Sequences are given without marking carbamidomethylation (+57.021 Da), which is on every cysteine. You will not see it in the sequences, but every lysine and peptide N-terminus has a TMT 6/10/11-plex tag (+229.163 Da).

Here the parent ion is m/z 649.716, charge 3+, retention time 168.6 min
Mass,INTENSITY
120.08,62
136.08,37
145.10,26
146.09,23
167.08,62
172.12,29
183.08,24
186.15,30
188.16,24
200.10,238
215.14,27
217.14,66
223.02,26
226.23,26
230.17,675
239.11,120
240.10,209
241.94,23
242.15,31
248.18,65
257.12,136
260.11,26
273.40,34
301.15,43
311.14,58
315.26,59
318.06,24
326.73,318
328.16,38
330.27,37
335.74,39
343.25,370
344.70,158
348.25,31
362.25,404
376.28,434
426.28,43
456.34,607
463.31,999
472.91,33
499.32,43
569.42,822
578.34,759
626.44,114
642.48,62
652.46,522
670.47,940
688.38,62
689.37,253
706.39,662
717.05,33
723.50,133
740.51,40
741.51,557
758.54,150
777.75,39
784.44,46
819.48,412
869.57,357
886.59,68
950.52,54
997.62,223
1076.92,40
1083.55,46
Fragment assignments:
200.10: internal AQ
215.14: internal LT
230.17: intact tag
242.15: internal LQ
257.12: internal QQ
260.11: internal QM
301.15: internal TAQ
315.26: a1
328.16: internal AQQ
343.25: b1
344.70: y4-H2O^2+
376.28: y1
456.34: b2
463.31: y2
569.42: b3
578.34: y3
642.48: a4
652.46: b4-H2O
670.47: b4
688.38: y4-H2O
689.37: y4-NH3
706.39: y4
723.50: b5-H2O
741.51: b5
819.48: y5
869.57: b6
950.52: y6
997.62: b7
Best hit: LLLTAQQMLQDSK, almost certain
Matched intensity: 79%; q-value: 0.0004; Taxon: Homo sapiens

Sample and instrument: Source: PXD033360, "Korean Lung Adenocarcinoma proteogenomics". The sample was obtained from Homo sapiens. Enzymatic digestion was performed using trypsin. Recorded with HCD fragmentation (instrument: Q Exactive).